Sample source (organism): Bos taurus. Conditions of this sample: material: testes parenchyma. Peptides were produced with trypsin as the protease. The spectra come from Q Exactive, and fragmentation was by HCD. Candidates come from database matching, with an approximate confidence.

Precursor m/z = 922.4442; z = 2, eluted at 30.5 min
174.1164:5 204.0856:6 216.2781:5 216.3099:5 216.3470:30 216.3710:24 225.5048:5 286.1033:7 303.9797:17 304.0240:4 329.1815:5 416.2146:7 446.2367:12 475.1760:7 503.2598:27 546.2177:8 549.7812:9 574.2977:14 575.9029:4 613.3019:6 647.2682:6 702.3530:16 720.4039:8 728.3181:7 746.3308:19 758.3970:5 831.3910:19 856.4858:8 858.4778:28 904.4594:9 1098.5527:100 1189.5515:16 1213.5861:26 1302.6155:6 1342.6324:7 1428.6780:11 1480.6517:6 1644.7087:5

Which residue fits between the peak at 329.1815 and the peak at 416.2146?
They sit 87.0331 apart, and that matches serine (S) (residue mass 87.0320).

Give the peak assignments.
mz,ion
329.1815,b4
416.2146,b5
446.2367,y4
503.2598,y5
549.7812,y11 2+
574.2977,y6
613.3019,b7-H2O
702.3530,y7
728.3181,b8-H2O
746.3308,b8
831.3910,y8
1098.5527,y11
1213.5861,y12
1428.6780,y14

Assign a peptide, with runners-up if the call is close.
VTAGSSQDPGLEQAGPSSR
Reliability: 99%